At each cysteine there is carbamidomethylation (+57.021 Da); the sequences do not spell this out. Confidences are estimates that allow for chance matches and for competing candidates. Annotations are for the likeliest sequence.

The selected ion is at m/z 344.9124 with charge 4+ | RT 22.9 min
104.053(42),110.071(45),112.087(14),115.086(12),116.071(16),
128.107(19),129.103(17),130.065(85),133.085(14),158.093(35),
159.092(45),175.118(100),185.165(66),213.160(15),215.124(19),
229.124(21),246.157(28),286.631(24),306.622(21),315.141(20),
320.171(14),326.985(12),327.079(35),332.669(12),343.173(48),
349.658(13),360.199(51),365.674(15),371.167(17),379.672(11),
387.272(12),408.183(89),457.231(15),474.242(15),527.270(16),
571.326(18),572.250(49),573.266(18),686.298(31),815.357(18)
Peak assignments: y1 = 175.118 | y2 = 246.157 | y3 = 360.199 | b2 = 320.171 | b3 = 457.231 | b4 = 572.250 | b4++ = 286.631 | b5++ = 379.672 | b6 = 815.357 | b6++ = 408.183 | y1-NH3 = 158.093 | y3-NH3 = 343.173 | immonium M = 104.053 | immonium H = 110.071 | immonium R-NH3 = 112.087 | immonium W = 159.092
Putative peptide: RYHDWGAMNAR
Estimated confidence: 99%
Chemical formula: C59H85N21O16S
Mass error: +0.1 ppm
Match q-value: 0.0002
Observed mass: 1375.620 Da

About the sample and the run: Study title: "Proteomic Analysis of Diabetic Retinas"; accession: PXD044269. Sample source (organism): Mus musculus. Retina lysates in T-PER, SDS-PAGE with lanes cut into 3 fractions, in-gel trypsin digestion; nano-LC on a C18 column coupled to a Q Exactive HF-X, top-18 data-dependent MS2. Conditions of this sample: strain: C57BL/6J; material: retina; extract: global proteome (no glycan enrichment). The proteins had been digested by trypsin. Fragmentation by HCD.